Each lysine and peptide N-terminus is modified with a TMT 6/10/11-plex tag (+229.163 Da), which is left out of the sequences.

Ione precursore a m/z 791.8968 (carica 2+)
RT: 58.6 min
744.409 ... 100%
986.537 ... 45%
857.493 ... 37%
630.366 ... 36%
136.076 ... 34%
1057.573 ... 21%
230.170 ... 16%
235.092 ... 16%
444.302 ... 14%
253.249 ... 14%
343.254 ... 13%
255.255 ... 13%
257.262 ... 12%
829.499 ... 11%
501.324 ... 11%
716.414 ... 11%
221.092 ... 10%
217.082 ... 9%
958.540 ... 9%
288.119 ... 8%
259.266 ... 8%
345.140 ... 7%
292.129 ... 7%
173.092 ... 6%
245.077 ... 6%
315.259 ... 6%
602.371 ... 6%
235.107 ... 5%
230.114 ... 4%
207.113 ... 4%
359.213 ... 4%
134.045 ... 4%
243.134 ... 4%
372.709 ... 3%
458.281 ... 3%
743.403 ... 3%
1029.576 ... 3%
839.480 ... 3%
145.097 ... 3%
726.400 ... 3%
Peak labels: 134.045 (y1+) | 136.076 (Y immonium) | 145.097 (AT-CO internal) | 173.092 (AT internal) | 207.113 (AY-CO internal) | 217.082 (y2-H2O+) | 221.092 (YG internal) | 230.114 (GAT internal) | 230.170 (tag ion) | 235.092 (y2+) | 235.107 (AY internal) | 243.134 (LE internal) | 288.119 (y3-H2O+) | 292.129 (AYG internal) | 315.259 (a1+) | 343.254 (b1+) | 345.140 (y4-H2O+) | 444.302 (b2+) | 501.324 (b3+) | 602.371 (a4+) | 630.366 (b4+) | 716.414 (a5+) | 726.400 (b5-H2O+) | 744.409 (b5+) | 829.499 (a6+) | 839.480 (b6-H2O+) | 857.493 (b6+) | 958.540 (a7+) | 986.537 (b7+) | 1029.576 (a8+) | 1057.573 (b8+)
Plausible peptides:
1. LTGENLEAYGATD	very strong
PTMs: only the fixed ones
Molecular formula: C65[13C]4H108N15[15N]O26
Calculated monoisotopic mass: 1581.7725 Da
Precursor mass error: +4.1 ppm
Matched intensity: 88%
Source protein: N-acetyltransferase domain-containing protein (KIW84_062917, A0A9D4W7K5)
Precursor neutral mass: 1581.779 Da

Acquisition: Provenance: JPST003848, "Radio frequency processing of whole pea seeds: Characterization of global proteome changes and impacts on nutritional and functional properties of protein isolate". Sample from Lathyrus oleraceus subsp. oleraceus. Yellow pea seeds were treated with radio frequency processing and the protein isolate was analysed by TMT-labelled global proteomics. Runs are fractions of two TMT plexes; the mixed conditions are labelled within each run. Conditions of this sample: material: seed protein isolate. Digestion was done with trypsin. Note that the instrument was Q Exactive.